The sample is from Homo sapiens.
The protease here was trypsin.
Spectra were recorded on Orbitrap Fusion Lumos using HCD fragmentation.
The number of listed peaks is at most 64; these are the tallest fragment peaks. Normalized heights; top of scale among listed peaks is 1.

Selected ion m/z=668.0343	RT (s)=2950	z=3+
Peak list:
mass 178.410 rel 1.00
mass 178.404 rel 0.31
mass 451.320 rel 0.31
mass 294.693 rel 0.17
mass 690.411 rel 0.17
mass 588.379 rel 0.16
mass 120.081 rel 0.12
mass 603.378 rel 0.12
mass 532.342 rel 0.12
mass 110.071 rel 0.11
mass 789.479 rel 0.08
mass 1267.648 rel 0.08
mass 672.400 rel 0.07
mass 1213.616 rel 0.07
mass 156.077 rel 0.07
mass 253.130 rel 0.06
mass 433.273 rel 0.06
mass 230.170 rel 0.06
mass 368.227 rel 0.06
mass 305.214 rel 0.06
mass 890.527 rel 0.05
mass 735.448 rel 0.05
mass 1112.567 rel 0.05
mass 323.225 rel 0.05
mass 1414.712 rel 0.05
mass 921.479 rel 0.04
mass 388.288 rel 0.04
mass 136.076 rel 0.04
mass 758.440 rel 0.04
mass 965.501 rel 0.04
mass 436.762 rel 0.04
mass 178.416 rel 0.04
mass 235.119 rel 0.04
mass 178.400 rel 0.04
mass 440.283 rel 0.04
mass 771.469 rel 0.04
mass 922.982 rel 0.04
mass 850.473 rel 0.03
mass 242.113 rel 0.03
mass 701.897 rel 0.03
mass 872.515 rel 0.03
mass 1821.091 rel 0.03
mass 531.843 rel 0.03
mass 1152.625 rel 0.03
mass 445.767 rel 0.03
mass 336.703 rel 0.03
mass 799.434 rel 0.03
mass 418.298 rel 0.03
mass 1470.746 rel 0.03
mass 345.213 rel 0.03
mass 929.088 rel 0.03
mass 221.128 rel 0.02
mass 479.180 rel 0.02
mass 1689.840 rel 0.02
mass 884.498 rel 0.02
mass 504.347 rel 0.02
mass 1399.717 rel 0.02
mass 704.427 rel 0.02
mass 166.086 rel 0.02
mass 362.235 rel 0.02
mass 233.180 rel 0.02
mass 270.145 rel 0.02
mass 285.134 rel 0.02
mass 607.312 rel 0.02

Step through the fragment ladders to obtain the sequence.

Precursor record: m/z 668.0343 | charge 3+ | neutral mass 2001.081 Da.

y fragments, read from the C-terminus, starting with one water and one proton (19.018):
y1 451.320: +432.302 = K(+304.21)
y2 588.379: +137.059 = H
y3 735.448: +147.069 = F
y4 850.473: +115.025 = D
y5 965.501: +115.028 = D
y6 1112.567: +147.066 = F
y7 1213.616: +101.049 = T
y9 1399.717: +186.101 = a gap (could be S + V, in either order)
y10 1470.746: +71.029 = A
Gap from the last y ion to MH+: 531.34 = a gap (could be A + R, or L/I + N, or Q + V, after taking off the terminal +304.21, in either order)

b series, N-terminal residue first, counted from a proton (1.007):
b1 362.235: +361.228 = G with the terminal +304.21
b2 433.273: +71.038 = A
b3 532.342: +99.069 = V
b4 603.378: +71.036 = A
b5 690.411: +87.033 = S
b6 789.479: +99.068 = V
b7 890.527: +101.048 = T
b9 1152.625: +262.098 = a gap (could be D + F, or M + M, in either order)
b10 1267.648: +115.023 = D
b11 1414.712: +147.064 = F
MH+ minus water minus the last b ion: 569.37 = a gap (could be H + K(+304.21), in either order)

The spectrum is assigned to [+304.2071]-GAVASVTFDDFHK[+304.2071], calculated mass 2001.082 Da.

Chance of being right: 0.99
Fragment ions: 110.071 [immonium H], 120.081 [immonium F], 285.134 [internal-FH], 294.693 [y2++], 305.214 [tag ion], 362.235 [b1], 368.227 [y3++], 433.273 [b2], 451.320 [y1], 479.180 [internal-TFDD], 504.347 [a3], 532.342 [b3], 588.379 [y2], 603.378 [b4], 607.312 [y7++], 672.400 [b5-H2O], 690.411 [b5], 735.448 [y3], 771.469 [b6-H2O], 789.479 [b6], 850.473 [y4], 872.515 [b7-H2O], 890.527 [b7], 965.501 [y5], 1112.567 [y6], 1152.625 [b9], 1213.616 [y7], 1267.648 [b10], 1399.717 [y9], 1414.712 [b11], 1470.746 [y10]